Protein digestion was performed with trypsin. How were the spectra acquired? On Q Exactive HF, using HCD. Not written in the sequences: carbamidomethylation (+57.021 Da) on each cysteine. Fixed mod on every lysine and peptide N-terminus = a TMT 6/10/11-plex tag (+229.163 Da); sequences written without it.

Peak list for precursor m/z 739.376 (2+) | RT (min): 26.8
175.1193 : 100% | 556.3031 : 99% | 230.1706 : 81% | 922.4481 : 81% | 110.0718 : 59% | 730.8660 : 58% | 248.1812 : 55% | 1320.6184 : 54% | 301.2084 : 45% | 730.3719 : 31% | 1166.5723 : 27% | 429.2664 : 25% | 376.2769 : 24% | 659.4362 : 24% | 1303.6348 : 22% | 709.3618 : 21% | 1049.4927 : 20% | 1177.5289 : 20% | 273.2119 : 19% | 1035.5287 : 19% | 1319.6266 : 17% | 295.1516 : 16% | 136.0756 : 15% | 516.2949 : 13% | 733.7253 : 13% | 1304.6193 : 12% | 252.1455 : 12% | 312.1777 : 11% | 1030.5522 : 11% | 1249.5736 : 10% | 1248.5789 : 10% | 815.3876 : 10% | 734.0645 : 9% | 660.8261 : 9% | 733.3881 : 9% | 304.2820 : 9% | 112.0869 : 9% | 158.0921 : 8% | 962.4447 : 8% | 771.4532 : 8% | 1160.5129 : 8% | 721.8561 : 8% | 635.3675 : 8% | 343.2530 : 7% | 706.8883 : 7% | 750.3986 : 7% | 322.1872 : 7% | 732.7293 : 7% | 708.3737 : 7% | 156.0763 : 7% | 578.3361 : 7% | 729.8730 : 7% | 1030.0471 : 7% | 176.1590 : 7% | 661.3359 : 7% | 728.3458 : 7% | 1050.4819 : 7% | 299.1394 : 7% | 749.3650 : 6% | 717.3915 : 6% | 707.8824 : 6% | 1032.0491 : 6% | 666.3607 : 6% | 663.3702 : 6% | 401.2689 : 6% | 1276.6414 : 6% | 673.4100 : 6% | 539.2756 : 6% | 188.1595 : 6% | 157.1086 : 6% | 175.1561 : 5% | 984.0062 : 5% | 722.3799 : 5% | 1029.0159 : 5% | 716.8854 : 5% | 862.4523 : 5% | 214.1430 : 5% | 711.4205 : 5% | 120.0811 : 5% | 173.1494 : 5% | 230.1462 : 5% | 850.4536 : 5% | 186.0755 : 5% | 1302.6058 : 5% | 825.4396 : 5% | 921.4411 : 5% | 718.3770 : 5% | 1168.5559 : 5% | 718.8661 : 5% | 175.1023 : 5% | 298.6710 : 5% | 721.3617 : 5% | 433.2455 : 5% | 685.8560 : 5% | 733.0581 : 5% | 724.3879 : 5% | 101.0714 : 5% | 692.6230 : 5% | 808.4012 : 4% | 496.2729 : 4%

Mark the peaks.
175.1193 = y1 +R, 312.1777 = y2 +H, 556.3031 = y4 +LM, 728.3458 = y6 +GD, 815.3876 = y7 +S, 962.4447 = y8 +F, 1049.4927 = y9 +S, 1177.5289 = y10 +Q, 301.2084 = b1 +A, 429.2664 = b2 +Q, 516.2949 = b3 +S, 663.3702 = b4 +F, 750.3986 = b5 +S, 922.4481 = b7 +GD, 1035.5287 = b8 +L, 1166.5723 = b9 +M, 1303.6348 = b10 +H, 157.1086 = y1-H2O, 158.0921 = y1-NH3, 295.1516 = y2-NH3, 539.2756 = y4-NH3, 1160.5129 = y10-NH3, 273.2119 = a1, 401.2689 = a2, 635.3675 = a4, 730.3719 = precursor-H2O^2, 730.8660 = precursor-NH3^2, 101.0714 = Imm-Q, 110.0718 = Imm-H, 112.0869 = Imm-R-NH3, 120.0811 = Imm-F, 230.1706 = intact tag

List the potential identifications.
AQSFSGDLMHR
Match confidence: 0.99

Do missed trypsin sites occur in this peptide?
The peptide contains none.

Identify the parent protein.
Transmembrane protein 87A (Predicted) (Tmem87a, A6HPI7), residues 171 to 181.